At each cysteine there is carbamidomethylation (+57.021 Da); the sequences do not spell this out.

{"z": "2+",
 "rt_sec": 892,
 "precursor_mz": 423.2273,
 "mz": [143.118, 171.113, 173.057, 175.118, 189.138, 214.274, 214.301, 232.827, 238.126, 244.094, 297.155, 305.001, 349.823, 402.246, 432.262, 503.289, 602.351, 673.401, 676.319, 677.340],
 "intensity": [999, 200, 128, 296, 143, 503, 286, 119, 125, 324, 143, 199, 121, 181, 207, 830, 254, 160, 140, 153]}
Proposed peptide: GDAVTGAVR
Confidence: 99%
Alternatives: nothing close
Molecular formula: C34H60N12O13 | Calculated mass: 844.4403 Da | Mass error: -0.3 ppm | From protein: Transcription termination factor Rho (rho, P9WHF3) | Residues: 266-274 | Taxon: Mycobacterium tuberculosis | Measured neutral mass: 844.440 Da | Order taken from the database: G1-D2, G6-V8
Fragment ions:
- y5, 503.289
- b3, 244.094
- y1, 175.118
- y6, 602.351
- y4, 402.246
- y7, 673.401
- b2, 173.057

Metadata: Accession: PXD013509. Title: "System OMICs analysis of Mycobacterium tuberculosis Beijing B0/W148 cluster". The sample material stems from Mycobacterium tuberculosis. The proteins underwent trypsin digestion. Instrument: Q Exactive.